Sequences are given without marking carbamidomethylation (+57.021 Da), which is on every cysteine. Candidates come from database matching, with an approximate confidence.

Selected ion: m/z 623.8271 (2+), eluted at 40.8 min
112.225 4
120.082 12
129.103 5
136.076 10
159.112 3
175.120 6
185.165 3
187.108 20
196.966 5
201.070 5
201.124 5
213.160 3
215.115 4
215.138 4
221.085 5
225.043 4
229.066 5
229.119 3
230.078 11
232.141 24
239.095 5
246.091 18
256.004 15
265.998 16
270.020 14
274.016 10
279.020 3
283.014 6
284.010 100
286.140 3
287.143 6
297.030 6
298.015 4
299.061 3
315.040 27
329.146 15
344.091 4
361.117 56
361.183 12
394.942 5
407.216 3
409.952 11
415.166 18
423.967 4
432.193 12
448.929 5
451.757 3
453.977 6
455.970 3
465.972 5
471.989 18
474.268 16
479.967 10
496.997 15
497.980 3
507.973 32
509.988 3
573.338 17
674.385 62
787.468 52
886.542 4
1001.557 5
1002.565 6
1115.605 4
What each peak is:
| m/z | ion |
|---|---|
| 175.120 | y1 |
| 215.115 | y2-NH3 |
| 229.066 | b2-NH3 |
| 232.141 | y2 |
| 246.091 | b2 |
| 329.146 | NDV internal |
| 344.091 | b3-NH3 |
| 361.117 | b3 |
| 361.183 | y3 |
| 474.268 | y4 |
| 573.338 | y5 |
| 674.385 | y6 |
| 787.468 | y7 |
| 886.542 | y8 |
| 1001.557 | y9 |
| 1002.565 | y9 isotope |
| 1115.605 | y10 |
Candidate peptides:
1) MNDVITVIEGR - 99%
Molecular formula: C52H91N15O18S | Calculated mass: 1245.6387 Da | Share of listed intensity explained: 39% | Bond coverage: 10 of 10 | Protein: Activated CDC42 kinase 1 (TNK2, Q07912) | Taxon: Homo sapiens | Measured neutral mass: 1245.640 Da | Order not shown by the fragments: none

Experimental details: Source species: Homo sapiens. The technique used to fragment the peptides was HCD.